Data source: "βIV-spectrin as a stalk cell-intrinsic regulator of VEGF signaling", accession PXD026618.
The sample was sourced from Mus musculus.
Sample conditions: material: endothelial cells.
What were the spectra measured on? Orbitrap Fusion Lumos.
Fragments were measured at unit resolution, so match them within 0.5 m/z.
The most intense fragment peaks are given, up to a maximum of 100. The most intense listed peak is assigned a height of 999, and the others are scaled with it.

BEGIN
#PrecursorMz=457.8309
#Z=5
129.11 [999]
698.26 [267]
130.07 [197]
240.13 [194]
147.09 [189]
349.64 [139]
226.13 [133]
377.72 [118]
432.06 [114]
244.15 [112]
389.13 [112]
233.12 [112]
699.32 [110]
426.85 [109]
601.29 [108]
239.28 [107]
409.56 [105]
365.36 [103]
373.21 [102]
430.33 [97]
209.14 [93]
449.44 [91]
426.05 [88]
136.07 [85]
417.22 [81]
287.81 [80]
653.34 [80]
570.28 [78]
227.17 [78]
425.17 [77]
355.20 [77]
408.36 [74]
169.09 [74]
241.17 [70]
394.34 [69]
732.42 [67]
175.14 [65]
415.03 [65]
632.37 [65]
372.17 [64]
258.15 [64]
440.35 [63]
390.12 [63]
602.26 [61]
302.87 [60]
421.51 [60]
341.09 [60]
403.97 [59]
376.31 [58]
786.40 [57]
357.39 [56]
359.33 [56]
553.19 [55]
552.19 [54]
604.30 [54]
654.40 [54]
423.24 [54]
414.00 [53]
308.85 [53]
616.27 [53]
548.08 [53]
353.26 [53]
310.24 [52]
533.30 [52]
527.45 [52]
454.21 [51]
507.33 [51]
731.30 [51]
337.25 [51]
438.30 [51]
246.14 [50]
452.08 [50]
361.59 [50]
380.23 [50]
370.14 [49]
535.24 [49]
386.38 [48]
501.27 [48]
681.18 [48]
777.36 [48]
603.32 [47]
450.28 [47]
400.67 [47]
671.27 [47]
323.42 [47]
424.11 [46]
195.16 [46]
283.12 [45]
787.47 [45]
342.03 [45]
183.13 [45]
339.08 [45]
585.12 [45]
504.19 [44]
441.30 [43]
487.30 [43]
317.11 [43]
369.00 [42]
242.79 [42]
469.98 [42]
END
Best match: EQLT[Phospho]FAMGKNTRPNLM[Oxidation]LPK, likely; else EQLT[Phospho]FAM[Oxidation]GKNTRPNLMLPK, unlikely
Matched peaks (best match): y1-H2O at 129.11 | y1 at 147.09 | y2-H2O at 226.13 | b2-H2O at 240.13 | y2 at 244.15 | b2 at 258.15 | y4 at 504.19